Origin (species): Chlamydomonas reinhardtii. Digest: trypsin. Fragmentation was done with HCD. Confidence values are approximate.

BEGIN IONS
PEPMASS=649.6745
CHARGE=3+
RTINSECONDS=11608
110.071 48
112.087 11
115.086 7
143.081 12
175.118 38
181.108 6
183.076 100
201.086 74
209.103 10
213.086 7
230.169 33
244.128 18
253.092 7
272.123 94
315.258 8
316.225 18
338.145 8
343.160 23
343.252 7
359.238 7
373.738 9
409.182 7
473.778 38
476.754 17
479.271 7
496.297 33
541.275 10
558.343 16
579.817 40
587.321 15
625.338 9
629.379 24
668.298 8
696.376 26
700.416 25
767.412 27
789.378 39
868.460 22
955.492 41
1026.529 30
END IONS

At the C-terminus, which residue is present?
The residue is arginine (R).

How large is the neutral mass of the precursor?
Neutral mass: 1946.002 Da; formula: (m/z − 1.00728) × 3.

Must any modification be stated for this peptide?
Yes (a TMT 6/10/11-plex tag on the N-terminus and a TMT 6/10/11-plex tag on K12).

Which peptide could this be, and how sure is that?
[TMT6plex]-IEDSDPDAEDVK[TMT6plex]R, 99%

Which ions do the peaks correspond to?
- y1, 175.12
- y3 2+, 316.23
- y4 2+, 373.74
- y6 2+, 473.78
- y8 2+, 579.82
- b1, 343.25
- b3, 587.32
- b5, 789.38
- a1, 315.26
- imm R-NH3, 112.09
- cleaved tag, 230.17

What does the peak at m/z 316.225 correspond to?
The peak at m/z 316.225 is y3 2+: the last 3 residues (VKR), charge 2+.

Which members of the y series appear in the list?
y1, y3, y4, y6 and y8.

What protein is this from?
Protein kinase domain-containing protein (CHLRE_03g164250v5, A0A2K3DWM0), residues 1533 to 1545.

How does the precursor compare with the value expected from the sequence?
Referenced to the computed m/z of 649.6739, the error is +0.9 ppm.